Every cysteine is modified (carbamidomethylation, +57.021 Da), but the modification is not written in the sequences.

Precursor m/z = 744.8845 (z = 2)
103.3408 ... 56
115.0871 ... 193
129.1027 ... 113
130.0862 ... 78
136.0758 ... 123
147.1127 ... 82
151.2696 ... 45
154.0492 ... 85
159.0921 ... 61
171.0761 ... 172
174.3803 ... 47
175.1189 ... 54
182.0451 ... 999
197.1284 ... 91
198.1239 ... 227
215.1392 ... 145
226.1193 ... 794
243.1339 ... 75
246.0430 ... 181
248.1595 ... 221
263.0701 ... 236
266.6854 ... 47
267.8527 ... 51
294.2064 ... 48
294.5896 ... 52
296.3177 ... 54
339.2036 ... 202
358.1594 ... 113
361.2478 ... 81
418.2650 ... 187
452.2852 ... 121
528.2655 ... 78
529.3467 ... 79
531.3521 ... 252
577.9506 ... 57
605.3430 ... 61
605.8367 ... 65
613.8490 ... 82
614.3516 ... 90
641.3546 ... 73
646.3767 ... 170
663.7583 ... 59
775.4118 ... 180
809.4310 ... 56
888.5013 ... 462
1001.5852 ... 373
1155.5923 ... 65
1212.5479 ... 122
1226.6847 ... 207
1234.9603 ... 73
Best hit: DM(+15.99)PQILEDLGLTK (0.99)
PTMs: oxidation on M2; Elemental formula: C64H109N15O23S; Calculated monoisotopic mass: 1487.7541 Da; Error: +0.2 ppm; Matched intensity: 43%; Cleavages seen: 10 of 12; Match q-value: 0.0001; Measured neutral mass: 1487.754 Da
Assigned peaks: 129.1027 y_1-H2O; 130.0862 y_1-NH3; 147.1127 y_1; 248.1595 y_2; 263.0701 b_2; 339.2036 int(PQI); 358.1594 int(LED); 361.2478 y_3; 418.2650 y_4; 452.2852 int(PQIL); 531.3521 y_5; 605.3430 y_11-NH3²⁺; 613.8490 y_11²⁺; 614.3516 y_11²⁺ M+1; 646.3767 y_6; 775.4118 y_7; 888.5013 y_8; 1001.5852 y_9; 1226.6847 y_11

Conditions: The peptides result from digestion with trypsin. Mass spectrometer: Q Exactive. Fragmentation method: HCD.